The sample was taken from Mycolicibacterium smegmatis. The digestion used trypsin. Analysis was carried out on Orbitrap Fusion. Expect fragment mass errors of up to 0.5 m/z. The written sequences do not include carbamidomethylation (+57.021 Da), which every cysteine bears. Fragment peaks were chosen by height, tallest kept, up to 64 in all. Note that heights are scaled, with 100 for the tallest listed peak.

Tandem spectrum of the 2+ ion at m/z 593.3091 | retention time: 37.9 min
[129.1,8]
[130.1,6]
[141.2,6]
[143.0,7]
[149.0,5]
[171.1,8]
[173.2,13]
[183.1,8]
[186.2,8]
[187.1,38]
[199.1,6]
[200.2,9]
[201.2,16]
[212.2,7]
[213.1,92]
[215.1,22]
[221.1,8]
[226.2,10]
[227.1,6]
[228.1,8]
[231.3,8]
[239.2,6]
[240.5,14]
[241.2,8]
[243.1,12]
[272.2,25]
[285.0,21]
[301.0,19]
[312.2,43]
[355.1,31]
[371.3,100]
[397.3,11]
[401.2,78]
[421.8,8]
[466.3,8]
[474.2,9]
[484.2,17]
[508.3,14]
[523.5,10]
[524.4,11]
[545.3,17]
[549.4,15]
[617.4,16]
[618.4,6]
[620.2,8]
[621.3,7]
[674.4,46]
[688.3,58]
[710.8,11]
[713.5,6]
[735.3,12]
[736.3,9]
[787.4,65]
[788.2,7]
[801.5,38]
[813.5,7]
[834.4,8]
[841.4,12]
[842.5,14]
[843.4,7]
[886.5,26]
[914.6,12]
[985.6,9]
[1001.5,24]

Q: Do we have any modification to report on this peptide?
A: Nope.

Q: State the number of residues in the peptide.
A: 11 residues.

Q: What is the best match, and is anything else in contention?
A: EAALIATDPER [99%]

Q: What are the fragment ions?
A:
173.2: a2
183.1: b2-H2O
201.2: b2
272.2: b3
401.2: y3
617.4: y5
618.4: y5 M+1
688.3: y6
801.5: y7
914.6: y8
985.6: y9

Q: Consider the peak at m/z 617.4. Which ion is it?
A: The signal at m/z 617.4 corresponds to y5, namely the last 5 residues (TDPER), charge 1+.

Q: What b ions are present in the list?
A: b2 and b3.

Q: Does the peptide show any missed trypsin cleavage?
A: Missed cleavages: none.